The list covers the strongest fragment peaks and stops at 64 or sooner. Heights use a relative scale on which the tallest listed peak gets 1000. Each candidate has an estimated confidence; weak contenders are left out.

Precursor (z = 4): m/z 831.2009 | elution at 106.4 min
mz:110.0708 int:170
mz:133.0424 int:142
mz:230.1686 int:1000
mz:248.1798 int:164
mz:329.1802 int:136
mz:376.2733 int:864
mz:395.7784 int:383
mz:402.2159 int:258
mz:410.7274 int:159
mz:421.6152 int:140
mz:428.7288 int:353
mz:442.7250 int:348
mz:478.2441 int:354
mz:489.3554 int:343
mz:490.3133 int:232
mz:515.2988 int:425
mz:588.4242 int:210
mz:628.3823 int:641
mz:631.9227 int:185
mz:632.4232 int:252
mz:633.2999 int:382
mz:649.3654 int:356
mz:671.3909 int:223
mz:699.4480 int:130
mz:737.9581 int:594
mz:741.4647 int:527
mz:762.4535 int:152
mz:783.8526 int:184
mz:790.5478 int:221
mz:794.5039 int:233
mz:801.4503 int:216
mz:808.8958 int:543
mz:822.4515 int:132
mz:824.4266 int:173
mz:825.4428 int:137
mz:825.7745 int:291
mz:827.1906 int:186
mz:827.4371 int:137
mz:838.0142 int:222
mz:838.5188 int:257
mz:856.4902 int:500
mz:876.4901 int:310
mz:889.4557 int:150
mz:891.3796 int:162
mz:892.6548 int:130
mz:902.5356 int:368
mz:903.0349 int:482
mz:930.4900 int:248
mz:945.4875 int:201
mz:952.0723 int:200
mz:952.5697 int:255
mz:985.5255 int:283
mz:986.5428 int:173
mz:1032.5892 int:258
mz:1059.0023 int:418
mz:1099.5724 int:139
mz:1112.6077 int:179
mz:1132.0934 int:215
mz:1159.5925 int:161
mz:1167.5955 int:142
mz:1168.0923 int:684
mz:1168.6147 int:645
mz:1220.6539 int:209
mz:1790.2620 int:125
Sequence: (+229.16)-GDILLDENC(+57.02)C(+57.02)VESLPDK(+229.16)DGK(+229.16)K(+229.16), 99%
Molecular formula: C131[13C]16H245N31[15N]4O46S2; Calculated mass: 3320.7768 Da; Precursor mass error: -0.7 ppm; Matched intensity: 46%; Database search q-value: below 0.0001
Peak annotations:
133.0424 → imm. C(cam)
230.1686 → cleaved tag
376.2733 → y1
395.7784 → y3++
402.2159 → b2
421.6152 → y5+++
515.2988 → b3
628.3823 → b4
631.9227 → y5++
632.4232 → y5++ iso1
737.9581 → y7++
741.4647 → b5
790.5478 → y3
794.5039 → y8++
838.0142 → y9++
838.5188 → y9++ iso1
856.4902 → b6
902.5356 → y10++
903.0349 → y10++ iso1
952.0723 → y11++
952.5697 → y11++ iso1
985.5255 → b7
1099.5724 → b8
Apparently also in the isolation window: (+229.16)-SSNDEELRVLEDNSALDK(+229.16) (3+), giving b4 633.2999, y5 762.4535, y6 876.4901, b6 891.3796

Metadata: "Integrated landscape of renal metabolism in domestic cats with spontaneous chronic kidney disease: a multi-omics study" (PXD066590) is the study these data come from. In terms of species, the sample is from Felis catus. Sample conditions: material: kidney cortex. Proteolytic enzyme: trypsin. Recorded on Orbitrap Fusion Lumos.